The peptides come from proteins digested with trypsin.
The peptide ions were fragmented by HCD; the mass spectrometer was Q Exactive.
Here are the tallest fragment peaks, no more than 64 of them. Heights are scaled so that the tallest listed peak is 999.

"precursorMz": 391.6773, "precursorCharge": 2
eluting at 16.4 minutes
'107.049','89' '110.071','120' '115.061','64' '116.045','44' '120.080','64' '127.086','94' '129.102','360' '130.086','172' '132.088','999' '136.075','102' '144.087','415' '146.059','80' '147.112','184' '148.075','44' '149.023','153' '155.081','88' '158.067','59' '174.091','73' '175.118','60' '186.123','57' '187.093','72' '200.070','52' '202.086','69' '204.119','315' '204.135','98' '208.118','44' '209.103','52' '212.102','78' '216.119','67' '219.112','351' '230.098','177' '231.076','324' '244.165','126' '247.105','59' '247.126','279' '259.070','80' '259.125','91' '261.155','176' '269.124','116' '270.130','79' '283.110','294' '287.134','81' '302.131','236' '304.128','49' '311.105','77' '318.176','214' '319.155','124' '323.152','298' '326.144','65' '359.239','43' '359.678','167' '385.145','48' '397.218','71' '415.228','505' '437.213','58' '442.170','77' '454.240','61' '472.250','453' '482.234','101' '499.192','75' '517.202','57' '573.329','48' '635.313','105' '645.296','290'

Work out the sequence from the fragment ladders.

The precursor's neutral mass is 781.340 Da, given m/z 391.6773 and charge 2+.

y series, reading in from the C-terminus, initial value water plus a proton (19.018):
y1 147.112: +128.094 = K
y2 204.135: +57.023 = G
y3 261.155: +57.020 = G
y4 318.176: +57.021 = G
y5 415.228: +97.052 = P
y6 472.250: +57.022 = G
y7 635.313: +163.063 = Y
Gap from the last y ion to MH+: 147.03 = M(+15.99)

This spectrum was matched to M[+15.9949]YGPGGGK, which has a computed mass of 781.343 Da.

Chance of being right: 99%
What each peak is: y1 147.11, y2 204.14, y3 261.16, y4 318.18, y5 415.23, y5++ 208.12, y6 472.25, y7 635.31, b2 311.11, y1-H2O 129.10, y1-NH3 130.09, y2-H2O 186.12, b2-CH4SO 247.11, b3-CH4SO 304.13, a2 283.11, parent-CH4SO++ 359.68, int. GPG 212.10, int. GPGG 269.12, immonium Y 136.08